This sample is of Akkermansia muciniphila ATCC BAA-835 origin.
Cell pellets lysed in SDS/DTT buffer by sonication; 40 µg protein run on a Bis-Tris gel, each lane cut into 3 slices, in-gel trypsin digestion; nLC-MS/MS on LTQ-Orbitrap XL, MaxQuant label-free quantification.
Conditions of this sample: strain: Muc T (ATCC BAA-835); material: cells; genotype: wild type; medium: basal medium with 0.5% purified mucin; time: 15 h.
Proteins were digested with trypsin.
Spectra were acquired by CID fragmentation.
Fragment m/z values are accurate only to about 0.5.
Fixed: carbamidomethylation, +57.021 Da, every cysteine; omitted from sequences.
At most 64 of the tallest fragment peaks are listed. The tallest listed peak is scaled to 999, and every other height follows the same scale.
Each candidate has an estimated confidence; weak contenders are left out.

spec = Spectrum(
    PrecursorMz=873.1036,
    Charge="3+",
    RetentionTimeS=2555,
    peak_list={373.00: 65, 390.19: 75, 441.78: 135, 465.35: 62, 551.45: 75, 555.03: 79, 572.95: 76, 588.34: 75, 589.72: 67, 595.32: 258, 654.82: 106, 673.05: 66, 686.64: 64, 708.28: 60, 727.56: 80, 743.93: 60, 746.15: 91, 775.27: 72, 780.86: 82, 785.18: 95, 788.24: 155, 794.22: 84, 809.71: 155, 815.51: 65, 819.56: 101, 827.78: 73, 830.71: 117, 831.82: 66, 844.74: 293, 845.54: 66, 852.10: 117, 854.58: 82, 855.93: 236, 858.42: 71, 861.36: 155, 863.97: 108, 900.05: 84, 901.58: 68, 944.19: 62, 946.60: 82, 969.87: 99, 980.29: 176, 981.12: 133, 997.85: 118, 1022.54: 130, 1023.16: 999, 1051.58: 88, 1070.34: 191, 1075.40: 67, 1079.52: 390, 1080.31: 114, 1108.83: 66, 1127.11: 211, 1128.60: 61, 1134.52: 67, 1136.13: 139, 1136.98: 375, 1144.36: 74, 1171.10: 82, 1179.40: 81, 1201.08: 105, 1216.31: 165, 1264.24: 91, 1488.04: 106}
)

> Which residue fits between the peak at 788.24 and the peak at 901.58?
With a residue mass of 113.08, leucine or isoleucine (L/I) matches the gap of 113.34.

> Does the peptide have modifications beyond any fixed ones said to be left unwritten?
No modification to report.

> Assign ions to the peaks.
y18(2+) 1023.16
y19(2+) or b20(2+) 1079.52
y20(2+) 1136.98
b21-H2O(2+) 1127.11
b18(2+) 980.29
y7 788.24
b21(2+) 1136.13
y22(2+) 1201.08
b8 or b15-H2O(2+) 785.18
y13(2+) 746.15
b15(2+) 794.22
b22(2+) 1179.40
y5 588.34
y10(2+) 551.45
y8 901.58

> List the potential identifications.
ESGADLPDDVKPEYAEIEAQLSLK
ID confidence: 0.99

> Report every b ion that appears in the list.
b15, b18, b21 and b22.

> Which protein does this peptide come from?
oligopeptidase A (Amuc_2167, B2UPU6), residues 140 to 163.

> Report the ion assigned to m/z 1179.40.
Peak m/z 1179.40 -> b22(2+): the first 22 residues (ESGADLPDDVKPEYAEIEAQLS), charge 2+.

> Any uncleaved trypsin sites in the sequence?
Count: 0.